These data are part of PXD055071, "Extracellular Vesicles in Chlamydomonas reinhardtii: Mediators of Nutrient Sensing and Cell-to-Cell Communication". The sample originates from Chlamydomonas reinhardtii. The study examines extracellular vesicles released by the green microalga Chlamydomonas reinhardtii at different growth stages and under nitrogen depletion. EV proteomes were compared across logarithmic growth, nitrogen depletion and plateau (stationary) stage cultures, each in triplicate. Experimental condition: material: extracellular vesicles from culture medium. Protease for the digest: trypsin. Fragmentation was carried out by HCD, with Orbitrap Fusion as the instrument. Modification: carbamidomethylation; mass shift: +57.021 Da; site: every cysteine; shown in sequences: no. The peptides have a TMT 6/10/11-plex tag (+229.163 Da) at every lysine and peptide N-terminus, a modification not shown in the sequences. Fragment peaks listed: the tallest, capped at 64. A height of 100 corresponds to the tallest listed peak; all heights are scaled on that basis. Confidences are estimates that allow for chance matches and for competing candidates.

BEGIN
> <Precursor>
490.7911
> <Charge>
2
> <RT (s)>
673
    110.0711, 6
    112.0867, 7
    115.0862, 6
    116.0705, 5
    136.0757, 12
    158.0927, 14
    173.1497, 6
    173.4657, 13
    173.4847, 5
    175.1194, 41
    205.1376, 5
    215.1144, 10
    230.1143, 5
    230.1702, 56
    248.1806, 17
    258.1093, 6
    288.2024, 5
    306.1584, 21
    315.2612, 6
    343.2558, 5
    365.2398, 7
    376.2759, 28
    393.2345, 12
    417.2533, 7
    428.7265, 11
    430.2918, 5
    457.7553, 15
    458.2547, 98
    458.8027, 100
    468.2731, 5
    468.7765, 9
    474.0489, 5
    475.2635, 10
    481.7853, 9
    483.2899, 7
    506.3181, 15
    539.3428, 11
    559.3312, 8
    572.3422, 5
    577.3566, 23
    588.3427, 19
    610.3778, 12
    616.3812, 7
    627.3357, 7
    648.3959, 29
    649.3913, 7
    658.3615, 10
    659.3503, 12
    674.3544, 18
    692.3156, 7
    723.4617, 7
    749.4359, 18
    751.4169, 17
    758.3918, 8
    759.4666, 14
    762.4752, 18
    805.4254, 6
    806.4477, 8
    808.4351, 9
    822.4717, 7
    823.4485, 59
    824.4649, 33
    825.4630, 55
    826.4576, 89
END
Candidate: YLAATGR
Confidence: moderate
Alternative assignments: YLAAASR - very weak
More than one peptide fits the precursor and some of the fragments.
Measured neutral mass: 979.568 Da
Annotated peaks under the best match: 175.1194 [y1+], 475.2635 [y5+], 588.3427 [y6+], 393.2345 [b1+], 506.3181 [b2+], 577.3566 [b3+], 648.3959 [b4+], 749.4359 [b5+], 158.0927 [y1-NH3+], 215.1144 [y2-NH3+], 365.2398 [a1+], 481.7853 [parent-H2O++], 230.1143 [int. ATG], 112.0867 [imm. R-NH3], 136.0757 [imm. Y], 230.1702 [intact tag]